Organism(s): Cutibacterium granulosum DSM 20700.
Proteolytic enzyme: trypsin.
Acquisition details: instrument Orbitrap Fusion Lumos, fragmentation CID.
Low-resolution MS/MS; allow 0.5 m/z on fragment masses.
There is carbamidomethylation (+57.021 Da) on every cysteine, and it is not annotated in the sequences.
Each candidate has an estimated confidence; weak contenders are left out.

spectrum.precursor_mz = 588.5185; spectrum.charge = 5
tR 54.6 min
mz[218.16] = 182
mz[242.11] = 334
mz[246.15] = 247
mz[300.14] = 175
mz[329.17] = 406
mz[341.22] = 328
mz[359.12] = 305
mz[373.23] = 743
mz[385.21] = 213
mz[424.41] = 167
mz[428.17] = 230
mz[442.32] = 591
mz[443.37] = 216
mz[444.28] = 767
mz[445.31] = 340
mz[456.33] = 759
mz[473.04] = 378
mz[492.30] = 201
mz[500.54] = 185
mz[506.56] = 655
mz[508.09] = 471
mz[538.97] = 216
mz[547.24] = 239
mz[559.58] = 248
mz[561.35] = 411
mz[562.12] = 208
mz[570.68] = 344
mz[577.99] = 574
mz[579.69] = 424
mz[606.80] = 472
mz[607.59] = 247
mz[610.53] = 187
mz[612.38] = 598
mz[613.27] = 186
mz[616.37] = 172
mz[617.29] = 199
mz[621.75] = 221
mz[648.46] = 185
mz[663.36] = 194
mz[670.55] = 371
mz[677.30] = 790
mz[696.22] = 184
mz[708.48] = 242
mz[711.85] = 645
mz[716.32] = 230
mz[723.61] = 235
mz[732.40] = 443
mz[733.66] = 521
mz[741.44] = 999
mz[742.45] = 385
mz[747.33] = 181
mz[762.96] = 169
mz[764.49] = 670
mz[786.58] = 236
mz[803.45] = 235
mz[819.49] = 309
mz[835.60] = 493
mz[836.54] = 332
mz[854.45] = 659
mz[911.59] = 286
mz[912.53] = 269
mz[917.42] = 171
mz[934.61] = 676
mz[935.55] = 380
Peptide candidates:
  SLGAIGLEIGPISDVTPVPHN[Deamidated]GCRPPKR (fairly high)
Modified residues: deamidation on N21
Chemical formula: C128H212N38O39S
Explained intensity: 27%
Cleavages seen: 10 of 27
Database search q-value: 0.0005
From protein: Small ribosomal subunit protein uS11 (rpsK, U1G9K7)
Protein positions: 104-131
Protein's organism: Cutibacterium granulosum
Residues whose order the peaks leave open: S1-A4, G6-L7, P11-I12, S13-V15, P17-V18, P19-R28
Assignments:
741.44,b8
854.45,b9
711.85,b15^2
612.38,b7
442.32,b5
733.66,y20^3
606.80,y16^3
329.17,b4
742.45,b8 13C
911.59,b10
708.48,y12^2
443.37,b5 13C
610.53,y10^2
613.27,b7 13C